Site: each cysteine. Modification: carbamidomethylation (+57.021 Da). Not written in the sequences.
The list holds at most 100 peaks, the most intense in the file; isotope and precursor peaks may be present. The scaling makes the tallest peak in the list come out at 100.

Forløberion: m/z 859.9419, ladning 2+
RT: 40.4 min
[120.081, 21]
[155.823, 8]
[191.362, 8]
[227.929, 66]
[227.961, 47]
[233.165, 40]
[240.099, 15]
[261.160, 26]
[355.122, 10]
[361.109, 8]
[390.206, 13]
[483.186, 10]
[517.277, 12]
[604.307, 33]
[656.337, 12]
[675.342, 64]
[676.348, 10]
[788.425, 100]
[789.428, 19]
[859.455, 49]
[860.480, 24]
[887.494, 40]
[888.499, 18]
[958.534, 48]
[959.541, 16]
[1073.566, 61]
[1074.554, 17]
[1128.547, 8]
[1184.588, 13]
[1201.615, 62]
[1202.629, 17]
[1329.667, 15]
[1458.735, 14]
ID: FLEQQN(+0.98)AVLASEVNR
Reliability: 98%
Alternatives: -
Modified residues: deamidation on N6 | Theoretical neutral mass: 1717.8635 Da | Mass error: +3.3 ppm | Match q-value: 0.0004 | Order not fixed by the main ion series: F1-L2, E12-R15
Assignments: 517.277 y4, 604.307 y5 +S, 675.342 y6 +A, 788.425 y7 +L, 887.494 y8 +V, 958.534 y9 +A, 1073.566 y10 +N(+0.98), 1201.615 y11 +Q, 1329.667 y12 +Q, 1458.735 y13 +E, 261.160 b2 +FL, 390.206 b3 +E, 656.337 y12-18^2, 1184.588 b11-18, 233.165 a2, 120.081 imm(F), 676.348 y6 13C, 789.428 y7 13C, 888.499 y8 13C, 959.541 y9 13C

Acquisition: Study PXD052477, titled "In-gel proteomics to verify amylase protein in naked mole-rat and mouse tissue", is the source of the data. The study covers Mus musculus and Heterocephalus glaber. Recorded for this sample: extract: in-gel tryptic digest. Protein digestion was performed with trypsin. Spectra from Orbitrap Exploris 480, fragmentation method HCD.